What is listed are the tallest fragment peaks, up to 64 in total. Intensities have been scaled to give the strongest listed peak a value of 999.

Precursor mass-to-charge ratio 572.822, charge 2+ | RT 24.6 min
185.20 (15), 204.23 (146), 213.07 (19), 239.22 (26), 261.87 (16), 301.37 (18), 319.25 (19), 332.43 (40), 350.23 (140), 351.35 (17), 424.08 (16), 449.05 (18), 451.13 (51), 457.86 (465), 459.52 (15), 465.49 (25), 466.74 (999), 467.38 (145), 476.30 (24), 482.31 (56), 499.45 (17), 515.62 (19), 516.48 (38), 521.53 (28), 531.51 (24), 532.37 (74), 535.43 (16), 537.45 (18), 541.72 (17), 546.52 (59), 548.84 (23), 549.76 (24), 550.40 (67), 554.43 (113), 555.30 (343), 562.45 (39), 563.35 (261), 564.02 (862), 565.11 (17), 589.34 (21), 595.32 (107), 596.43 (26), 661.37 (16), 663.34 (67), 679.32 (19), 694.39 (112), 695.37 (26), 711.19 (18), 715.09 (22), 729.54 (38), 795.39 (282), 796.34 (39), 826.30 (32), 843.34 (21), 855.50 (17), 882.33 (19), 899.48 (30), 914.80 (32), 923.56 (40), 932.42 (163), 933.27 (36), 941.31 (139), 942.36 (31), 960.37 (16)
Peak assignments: 204.23 [y(2)], 482.31 [y(4)], 595.32 [y(5)], 694.39 [y(6)], 795.39 [y(7)], 932.42 [y(8)], 466.74 [y(8)++], 516.48 [y(9)++], 350.23 [b(3)], 451.13 [b(4)], 550.40 [b(5)], 663.34 [b(6)], 826.30 [b(7)], 941.31 [b(8)], 457.86 [y(8)-H2O++], 532.37 [b(5)-H2O], 923.56 [b(8)-H2O], 564.02 [parent-H2O++], 351.35 [b(3) 13C], 596.43 [y(5) 13C], 695.37 [y(6) 13C], 796.34 [y(7) 13C], 933.27 [y(8) 13C], 942.36 [b(8) 13C]
Sequence: LVHTVIYDGK
Conf.: 0.99
Runners-up: none found
Modifications: none
Monoisotopic mass: 1143.6288 Da
Backbone bonds with an ion: 8 of 9
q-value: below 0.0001
Precursor neutral mass: 1143.629 Da
Order not shown by the fragments: G9-K10

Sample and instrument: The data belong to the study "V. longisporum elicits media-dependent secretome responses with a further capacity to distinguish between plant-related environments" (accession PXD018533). Material from Verticillium longisporum was analysed. Recorded for this sample: strain: Vl43; material: culture supernatant (exoproteome); medium: simulated xylem medium; time: 4 days in test medium after 4 days pre-culture. The peptides come from proteins digested with trypsin. The mass spectrometer used was LTQ Orbitrap Velos, with CID as the fragmentation method. The fragment scans are low resolution (about ±0.5 m/z).